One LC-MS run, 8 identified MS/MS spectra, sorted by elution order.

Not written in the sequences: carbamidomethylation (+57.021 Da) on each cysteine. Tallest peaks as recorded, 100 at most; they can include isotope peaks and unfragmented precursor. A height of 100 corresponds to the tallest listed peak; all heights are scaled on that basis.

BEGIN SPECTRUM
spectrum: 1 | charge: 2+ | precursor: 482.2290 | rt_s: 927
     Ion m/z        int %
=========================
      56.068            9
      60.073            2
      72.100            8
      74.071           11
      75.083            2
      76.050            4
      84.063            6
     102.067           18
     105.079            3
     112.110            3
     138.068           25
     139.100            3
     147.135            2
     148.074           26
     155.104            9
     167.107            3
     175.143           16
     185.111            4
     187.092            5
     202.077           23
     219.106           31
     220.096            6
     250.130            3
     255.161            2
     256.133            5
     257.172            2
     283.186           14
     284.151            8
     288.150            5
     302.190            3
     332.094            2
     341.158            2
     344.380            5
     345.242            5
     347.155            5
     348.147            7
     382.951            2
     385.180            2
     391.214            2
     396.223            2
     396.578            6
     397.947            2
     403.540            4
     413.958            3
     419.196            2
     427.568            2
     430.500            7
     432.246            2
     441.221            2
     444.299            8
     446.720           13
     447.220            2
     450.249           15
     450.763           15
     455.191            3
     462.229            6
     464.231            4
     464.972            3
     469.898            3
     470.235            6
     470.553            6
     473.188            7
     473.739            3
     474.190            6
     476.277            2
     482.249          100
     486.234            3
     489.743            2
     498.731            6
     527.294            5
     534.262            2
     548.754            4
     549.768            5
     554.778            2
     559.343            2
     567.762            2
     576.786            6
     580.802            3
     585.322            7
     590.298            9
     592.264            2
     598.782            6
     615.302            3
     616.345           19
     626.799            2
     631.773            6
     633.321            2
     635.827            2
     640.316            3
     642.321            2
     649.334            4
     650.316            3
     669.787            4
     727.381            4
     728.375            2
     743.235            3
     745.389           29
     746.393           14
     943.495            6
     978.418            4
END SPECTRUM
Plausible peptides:
1. AM(+15.99)EGDVAVR - 0.90
Monoisotopic mass: 962.4491 Da; Organism: Haloferax mediterranei
Peak labels:
m/z 444.30: y(4)
m/z 446.72: y(8)^2+
m/z 447.22: y(8)^2+ iso1
m/z 616.35: y(6)
m/z 727.38: y(7)-18
m/z 745.39: y(7)
m/z 746.39: y(7) iso1

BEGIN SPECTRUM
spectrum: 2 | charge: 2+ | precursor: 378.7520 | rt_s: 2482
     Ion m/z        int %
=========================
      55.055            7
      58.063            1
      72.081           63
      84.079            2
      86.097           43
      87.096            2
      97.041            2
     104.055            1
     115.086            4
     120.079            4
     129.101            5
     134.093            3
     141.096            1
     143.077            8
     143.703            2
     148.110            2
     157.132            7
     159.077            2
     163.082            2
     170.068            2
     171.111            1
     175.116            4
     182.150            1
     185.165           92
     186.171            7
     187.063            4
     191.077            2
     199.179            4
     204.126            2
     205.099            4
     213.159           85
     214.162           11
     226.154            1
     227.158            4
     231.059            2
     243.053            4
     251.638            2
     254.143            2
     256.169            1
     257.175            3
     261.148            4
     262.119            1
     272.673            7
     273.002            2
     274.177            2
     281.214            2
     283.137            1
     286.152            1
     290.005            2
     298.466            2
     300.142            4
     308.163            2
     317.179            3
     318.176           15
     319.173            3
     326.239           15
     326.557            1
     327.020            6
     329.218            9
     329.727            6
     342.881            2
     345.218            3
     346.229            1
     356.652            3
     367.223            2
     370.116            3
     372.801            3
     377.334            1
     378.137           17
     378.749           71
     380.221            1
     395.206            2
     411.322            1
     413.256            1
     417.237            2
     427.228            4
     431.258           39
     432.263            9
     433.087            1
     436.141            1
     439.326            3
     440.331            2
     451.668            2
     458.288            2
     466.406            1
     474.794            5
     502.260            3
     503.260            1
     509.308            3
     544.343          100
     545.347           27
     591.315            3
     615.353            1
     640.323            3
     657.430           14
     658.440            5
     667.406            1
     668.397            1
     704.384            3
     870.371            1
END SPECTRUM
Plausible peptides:
1. VLIIGGGK - 0.90
Monoisotopic mass: 755.4905 Da; Organism: Haloferax mediterranei
Peak labels:
m/z 72.08: V immonium
m/z 84.08: K-17 immonium
m/z 86.10: L/I immonium
m/z 129.10: y(1)-18
m/z 171.11: int IG
m/z 185.17: a(2)
m/z 213.16: b(2)
m/z 214.16: b(2) iso1
m/z 272.67: y(6)^2+
m/z 318.18: y(4)
m/z 326.24: b(3)
m/z 329.22: y(7)^2+
m/z 378.75: precursor^2+
m/z 431.26: y(5)
m/z 432.26: y(5) iso1
m/z 439.33: b(4)
m/z 440.33: b(4) iso1
m/z 544.34: y(6)
m/z 545.35: y(6) iso1
m/z 657.43: y(7)

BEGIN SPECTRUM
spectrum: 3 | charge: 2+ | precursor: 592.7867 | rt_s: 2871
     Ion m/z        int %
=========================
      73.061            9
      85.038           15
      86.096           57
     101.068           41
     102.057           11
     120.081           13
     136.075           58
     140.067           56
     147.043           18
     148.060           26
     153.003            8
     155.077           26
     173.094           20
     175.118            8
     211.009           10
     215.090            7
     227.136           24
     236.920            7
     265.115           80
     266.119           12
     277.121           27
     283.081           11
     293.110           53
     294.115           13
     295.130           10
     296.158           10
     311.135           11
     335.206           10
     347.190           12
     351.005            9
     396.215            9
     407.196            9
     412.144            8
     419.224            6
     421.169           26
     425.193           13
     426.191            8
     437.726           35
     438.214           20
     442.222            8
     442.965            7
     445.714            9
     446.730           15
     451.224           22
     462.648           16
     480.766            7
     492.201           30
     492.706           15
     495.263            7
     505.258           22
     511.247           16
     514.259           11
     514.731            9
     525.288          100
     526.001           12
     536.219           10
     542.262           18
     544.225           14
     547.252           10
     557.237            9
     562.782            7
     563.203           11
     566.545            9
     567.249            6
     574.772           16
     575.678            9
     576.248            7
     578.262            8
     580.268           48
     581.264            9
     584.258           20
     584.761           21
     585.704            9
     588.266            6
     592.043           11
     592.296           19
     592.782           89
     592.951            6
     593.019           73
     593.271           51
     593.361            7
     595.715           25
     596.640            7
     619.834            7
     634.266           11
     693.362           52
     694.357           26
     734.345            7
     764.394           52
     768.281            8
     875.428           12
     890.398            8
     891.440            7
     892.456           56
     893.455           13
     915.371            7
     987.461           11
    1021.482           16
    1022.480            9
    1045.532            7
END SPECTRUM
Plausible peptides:
1. YEQALERFE - 0.90
Monoisotopic mass: 1183.5510 Da
Peak labels:
m/z 86.10: L/I immonium
m/z 120.08: F immonium
m/z 136.08: Y immonium
m/z 148.06: y(1)
m/z 265.12: a(2)
m/z 266.12: a(2) iso1
m/z 277.12: y(2)-18
m/z 293.11: b(2)
m/z 294.12: b(2) iso1
m/z 295.13: y(2)
m/z 421.17: b(3)
m/z 437.73: y(7)-18^2+
m/z 438.21: y(7)-17^2+
m/z 445.71: b(7)^2+
m/z 446.73: y(7)^2+
m/z 451.22: y(3)
m/z 492.20: b(4)
m/z 511.25: y(8)^2+
m/z 580.27: y(4)
m/z 584.26: precursor-17^2+
m/z 584.76: precursor-17^2+ iso1
m/z 588.27: b(5)-17
m/z 592.78: precursor^2+
m/z 693.36: y(5)
m/z 734.35: b(6)
m/z 764.39: y(6)
m/z 875.43: y(7)-17
m/z 892.46: y(7)
m/z 893.46: y(7) iso1
m/z 1021.48: y(8)
m/z 1022.48: y(8) iso1

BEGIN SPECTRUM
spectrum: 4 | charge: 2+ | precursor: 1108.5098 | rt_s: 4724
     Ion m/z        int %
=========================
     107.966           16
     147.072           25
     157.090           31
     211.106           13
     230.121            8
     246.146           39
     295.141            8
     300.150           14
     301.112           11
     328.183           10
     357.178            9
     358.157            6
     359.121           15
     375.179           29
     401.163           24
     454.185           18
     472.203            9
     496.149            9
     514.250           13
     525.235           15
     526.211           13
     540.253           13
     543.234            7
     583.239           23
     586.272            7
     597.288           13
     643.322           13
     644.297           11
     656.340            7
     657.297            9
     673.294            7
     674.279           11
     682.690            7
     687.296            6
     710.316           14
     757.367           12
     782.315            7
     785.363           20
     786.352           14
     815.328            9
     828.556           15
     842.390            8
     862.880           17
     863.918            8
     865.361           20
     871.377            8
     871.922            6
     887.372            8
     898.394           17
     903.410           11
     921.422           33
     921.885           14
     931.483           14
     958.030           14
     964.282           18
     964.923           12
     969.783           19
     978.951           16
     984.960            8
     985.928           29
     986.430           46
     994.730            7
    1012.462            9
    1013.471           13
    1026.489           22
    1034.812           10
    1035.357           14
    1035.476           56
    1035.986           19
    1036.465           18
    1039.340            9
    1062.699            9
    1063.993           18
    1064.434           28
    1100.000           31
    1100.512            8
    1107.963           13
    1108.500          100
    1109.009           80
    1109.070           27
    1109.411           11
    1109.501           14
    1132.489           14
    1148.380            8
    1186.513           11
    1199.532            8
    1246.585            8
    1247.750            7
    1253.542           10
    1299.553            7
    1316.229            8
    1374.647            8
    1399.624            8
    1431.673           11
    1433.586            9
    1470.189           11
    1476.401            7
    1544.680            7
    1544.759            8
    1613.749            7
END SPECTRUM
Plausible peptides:
1. GGDELAELGELDEREEVEVGA - 0.99
Monoisotopic mass: 2215.0128 Da; Organism: Haloferax mediterranei
Peak labels:
m/z 246.15: y(3)
m/z 357.18: y(4)-18
m/z 359.12: b(4)
m/z 454.19: b(5)-18
m/z 472.20: b(5)
m/z 525.24: b(6)-18
m/z 543.23: b(6)
m/z 757.37: a(8)
m/z 785.36: b(8)
m/z 842.39: b(9)
m/z 862.88: b(16)-18^2+
m/z 863.92: y(16)-18^2+
m/z 921.42: b(17)^2+
m/z 984.96: y(18)-18^2+
m/z 985.93: b(18)^2+
m/z 986.43: b(18)^2+ iso1
m/z 1026.49: b(19)-18^2+
m/z 1035.48: b(19)^2+
m/z 1035.99: b(19)^2+ iso1
m/z 1063.99: b(20)^2+
m/z 1100.00: precursor-17^2+
m/z 1132.49: y(10)
m/z 1199.53: b(12)
m/z 1374.65: y(12)
m/z 1431.67: y(13)
m/z 1544.76: y(14)
m/z 1613.75: b(15)

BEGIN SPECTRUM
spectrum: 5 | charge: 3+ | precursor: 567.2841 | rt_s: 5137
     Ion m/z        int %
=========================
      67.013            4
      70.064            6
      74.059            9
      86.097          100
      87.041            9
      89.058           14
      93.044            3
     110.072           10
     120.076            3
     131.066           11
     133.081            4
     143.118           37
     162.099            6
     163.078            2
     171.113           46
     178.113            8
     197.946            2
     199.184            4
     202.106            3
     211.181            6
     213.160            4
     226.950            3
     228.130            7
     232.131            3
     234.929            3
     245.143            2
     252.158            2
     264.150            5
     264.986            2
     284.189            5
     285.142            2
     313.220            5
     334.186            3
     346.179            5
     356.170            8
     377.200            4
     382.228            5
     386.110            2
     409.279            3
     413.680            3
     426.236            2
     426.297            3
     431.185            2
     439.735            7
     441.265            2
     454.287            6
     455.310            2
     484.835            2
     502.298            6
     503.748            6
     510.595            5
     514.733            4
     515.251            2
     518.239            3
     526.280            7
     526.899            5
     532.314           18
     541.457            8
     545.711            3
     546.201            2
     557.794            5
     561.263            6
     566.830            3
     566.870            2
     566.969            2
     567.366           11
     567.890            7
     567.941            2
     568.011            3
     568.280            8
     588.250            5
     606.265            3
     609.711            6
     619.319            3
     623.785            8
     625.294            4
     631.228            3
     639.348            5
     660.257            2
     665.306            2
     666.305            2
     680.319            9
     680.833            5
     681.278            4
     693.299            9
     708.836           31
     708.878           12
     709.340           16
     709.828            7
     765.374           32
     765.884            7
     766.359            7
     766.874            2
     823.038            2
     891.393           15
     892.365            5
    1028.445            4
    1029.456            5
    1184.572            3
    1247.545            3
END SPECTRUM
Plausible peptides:
1. GLLGLAFHPEFGDNGR - 0.90
Monoisotopic mass: 1698.8478 Da; Organism: Haloferax mediterranei
Peak labels:
m/z 70.06: P immonium
m/z 86.10: L/I immonium
m/z 110.07: H immonium
m/z 143.12: a(2)
m/z 171.11: b(2)
m/z 346.18: y(3)
m/z 356.17: int AFH
m/z 514.73: y(9)^2+
m/z 518.24: y(5)
m/z 623.79: y(11)^2+
m/z 660.26: int PEFGDN
m/z 665.31: y(6)
m/z 666.31: y(6) iso1
m/z 680.32: y(12)^2+
m/z 708.84: y(13)^2+
m/z 709.34: y(13)^2+ iso1
m/z 765.37: y(14)^2+
m/z 891.39: y(8)
m/z 1028.45: y(9)
m/z 1029.46: y(9) iso1

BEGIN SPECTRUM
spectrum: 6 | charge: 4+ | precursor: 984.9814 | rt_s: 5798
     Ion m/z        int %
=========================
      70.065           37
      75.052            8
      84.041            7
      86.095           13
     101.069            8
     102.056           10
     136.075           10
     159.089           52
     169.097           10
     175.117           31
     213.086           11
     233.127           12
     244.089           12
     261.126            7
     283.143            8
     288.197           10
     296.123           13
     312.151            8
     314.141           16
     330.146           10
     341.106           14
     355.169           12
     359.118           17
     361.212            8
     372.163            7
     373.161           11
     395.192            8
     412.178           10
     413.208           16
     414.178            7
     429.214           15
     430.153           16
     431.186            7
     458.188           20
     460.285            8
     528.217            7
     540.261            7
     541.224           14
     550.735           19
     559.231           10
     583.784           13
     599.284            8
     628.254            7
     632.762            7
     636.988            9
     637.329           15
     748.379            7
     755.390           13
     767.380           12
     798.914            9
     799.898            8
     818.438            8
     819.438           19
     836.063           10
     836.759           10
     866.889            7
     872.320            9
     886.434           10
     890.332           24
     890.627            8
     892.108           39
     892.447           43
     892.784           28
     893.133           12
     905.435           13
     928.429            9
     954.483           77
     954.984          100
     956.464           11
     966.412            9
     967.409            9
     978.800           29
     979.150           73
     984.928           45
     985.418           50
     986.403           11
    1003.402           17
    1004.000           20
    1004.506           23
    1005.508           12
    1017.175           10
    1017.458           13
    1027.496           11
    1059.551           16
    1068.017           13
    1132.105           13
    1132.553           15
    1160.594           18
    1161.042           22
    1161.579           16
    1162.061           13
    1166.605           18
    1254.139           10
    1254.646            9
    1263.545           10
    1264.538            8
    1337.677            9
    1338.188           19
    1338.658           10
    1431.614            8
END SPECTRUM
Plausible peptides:
1. ENDVTSEDLPYPAWGQQVPDVTLTDPIHETEVSVR - 0.90
Monoisotopic mass: 3935.8701 Da; Organism: Haloferax mediterranei
Peak labels:
m/z 70.07: P immonium
m/z 86.10: L/I immonium
m/z 101.07: Q immonium
m/z 102.06: a(1)
m/z 136.08: Y immonium
m/z 159.09: W immonium
m/z 175.12: y(1)
m/z 244.09: b(2)
m/z 312.15: int VPD
m/z 314.14: int GQQ
m/z 341.11: b(3)-18
m/z 359.12: b(3)
m/z 361.21: y(3)
m/z 372.16: int WGQ
m/z 458.19: b(4)
m/z 460.29: y(4)
m/z 541.22: b(5)-18
m/z 559.23: b(5)
m/z 628.25: b(6)-18
m/z 748.38: y(13)^2+
m/z 798.91: y(14)^2+
m/z 872.32: b(8)-18
m/z 890.33: b(8)
m/z 892.11: y(24)^3+
m/z 892.45: y(24)^3+ iso1
m/z 892.78: y(24)^3+ iso2
m/z 954.48: y(17)^2+
m/z 954.98: y(17)^2+ iso1
m/z 956.46: y(8)
m/z 978.80: y(26)^3+
m/z 1003.40: b(9)
m/z 1004.00: y(18)^2+
m/z 1004.51: y(18)^2+ iso1
m/z 1059.55: y(19)-17^2+
m/z 1160.59: y(21)^2+
m/z 1166.61: y(10)
m/z 1263.55: b(11)
m/z 1264.54: b(11) iso1
m/z 1337.68: y(24)^2+
m/z 1338.19: y(24)^2+ iso1
m/z 1431.61: b(13)

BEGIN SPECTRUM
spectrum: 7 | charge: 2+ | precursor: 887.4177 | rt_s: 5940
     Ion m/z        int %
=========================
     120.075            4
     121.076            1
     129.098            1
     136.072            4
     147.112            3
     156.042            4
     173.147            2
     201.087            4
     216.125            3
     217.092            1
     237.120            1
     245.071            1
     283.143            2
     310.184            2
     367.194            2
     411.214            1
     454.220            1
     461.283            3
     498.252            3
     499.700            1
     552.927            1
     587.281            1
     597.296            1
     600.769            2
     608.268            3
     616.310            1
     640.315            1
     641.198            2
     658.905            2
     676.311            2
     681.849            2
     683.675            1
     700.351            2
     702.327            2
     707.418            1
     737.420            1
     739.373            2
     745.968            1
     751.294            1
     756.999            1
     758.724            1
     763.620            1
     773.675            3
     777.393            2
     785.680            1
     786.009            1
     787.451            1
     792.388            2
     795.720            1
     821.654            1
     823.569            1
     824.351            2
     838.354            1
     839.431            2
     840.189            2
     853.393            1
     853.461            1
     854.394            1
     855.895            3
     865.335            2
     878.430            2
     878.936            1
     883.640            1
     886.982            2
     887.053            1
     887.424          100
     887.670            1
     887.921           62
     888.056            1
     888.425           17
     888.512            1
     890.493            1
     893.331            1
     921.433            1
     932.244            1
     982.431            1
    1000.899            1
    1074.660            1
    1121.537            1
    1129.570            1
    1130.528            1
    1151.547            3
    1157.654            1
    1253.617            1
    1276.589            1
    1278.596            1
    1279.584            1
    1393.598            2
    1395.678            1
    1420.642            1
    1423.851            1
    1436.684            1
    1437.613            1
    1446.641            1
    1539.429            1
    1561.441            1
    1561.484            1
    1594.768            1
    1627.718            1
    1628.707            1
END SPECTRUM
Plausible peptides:
1. (-17.03)-QLRDEIDEFFSTYK - 0.90
Monoisotopic mass: 1772.8257 Da; Organism: Haloferax mediterranei
Peak labels:
m/z 147.11: y(1)
m/z 411.21: y(3)
m/z 498.25: y(4)
m/z 608.27: b(5)-17
m/z 792.39: y(6)
m/z 853.39: b(7)
m/z 854.39: b(7) iso1
m/z 878.43: precursor-18^2+
m/z 878.94: precursor-18^2+ iso1
m/z 921.43: y(7)
m/z 982.43: b(8)
m/z 1276.59: b(10)
m/z 1278.60: y(10)
m/z 1393.60: y(11)
m/z 1446.64: b(12)-18
m/z 1627.72: b(13)

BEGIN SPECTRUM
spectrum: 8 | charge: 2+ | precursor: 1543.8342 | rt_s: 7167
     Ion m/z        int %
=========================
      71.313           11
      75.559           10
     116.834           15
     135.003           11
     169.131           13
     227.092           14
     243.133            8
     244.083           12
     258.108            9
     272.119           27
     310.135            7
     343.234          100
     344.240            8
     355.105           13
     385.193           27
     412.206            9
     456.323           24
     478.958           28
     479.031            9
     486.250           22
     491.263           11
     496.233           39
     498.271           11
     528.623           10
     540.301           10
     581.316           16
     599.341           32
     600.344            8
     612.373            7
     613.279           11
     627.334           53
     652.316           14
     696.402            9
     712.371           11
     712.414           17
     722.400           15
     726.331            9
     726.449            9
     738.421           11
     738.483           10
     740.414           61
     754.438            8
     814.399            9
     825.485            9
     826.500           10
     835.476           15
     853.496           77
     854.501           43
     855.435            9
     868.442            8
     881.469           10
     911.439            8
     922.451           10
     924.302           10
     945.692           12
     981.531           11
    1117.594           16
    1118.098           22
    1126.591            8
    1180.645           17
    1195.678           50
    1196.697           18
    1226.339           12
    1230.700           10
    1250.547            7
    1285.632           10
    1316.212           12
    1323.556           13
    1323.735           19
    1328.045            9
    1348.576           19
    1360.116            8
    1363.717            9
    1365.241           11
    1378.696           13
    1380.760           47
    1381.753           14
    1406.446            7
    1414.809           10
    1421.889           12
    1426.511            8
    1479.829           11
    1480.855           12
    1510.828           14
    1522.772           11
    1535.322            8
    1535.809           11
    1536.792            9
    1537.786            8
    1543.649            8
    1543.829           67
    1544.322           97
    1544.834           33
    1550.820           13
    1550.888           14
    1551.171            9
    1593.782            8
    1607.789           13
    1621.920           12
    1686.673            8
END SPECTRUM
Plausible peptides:
1. ELDVGILLPETGDLAAVGQPMIQAAQIPVK - 0.99
Monoisotopic mass: 3085.6733 Da
Peak labels:
m/z 243.13: b(2)
m/z 343.23: y(3)
m/z 344.24: y(3) iso1
m/z 456.32: y(4)
m/z 496.23: b(5)-18
m/z 599.34: a(6)
m/z 600.34: a(6) iso1
m/z 613.28: int PETGDL
m/z 627.33: b(6)
m/z 722.40: b(7)-18
m/z 726.45: y(7)
m/z 740.41: b(7)
m/z 835.48: b(8)-18
m/z 853.50: b(8)
m/z 854.50: b(8) iso1
m/z 1117.59: y(22)^2+
m/z 1118.10: y(22)^2+ iso1
m/z 1180.65: b(11)
m/z 1195.68: y(11)
m/z 1230.70: y(24)^2+
m/z 1323.74: y(12)
m/z 1363.72: y(13)-17
m/z 1365.24: y(27)^2+
m/z 1380.76: y(13)
m/z 1381.75: y(13) iso1
m/z 1479.83: y(14)
m/z 1535.32: precursor-17^2+
m/z 1536.79: b(15)
m/z 1537.79: b(15) iso1
m/z 1543.83: precursor^2+
m/z 1544.32: precursor^2+ iso1
m/z 1544.83: precursor^2+ iso2
m/z 1550.89: y(15)
m/z 1621.92: y(16)

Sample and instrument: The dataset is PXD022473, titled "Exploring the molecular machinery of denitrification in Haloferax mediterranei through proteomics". Organism of origin: Haloferax mediterranei ATCC 33500. Sample conditions: strain: R-4 (ATCC 33500); material: membrane fraction (detergent micelles); genotype: wild type; treatment: anaerobic with 50 mM nitrate (denitrifying); time: 6 days anaerobic incubation; medium: 20% salt water with 0.5% yeast extract; extract: Triton X-100 solubilised membrane proteins; method: reversed-phase peptide LC, positive ESI QTOF, Auto MS/MS. Digestion protease: trypsin. The data were collected using CID fragmentation.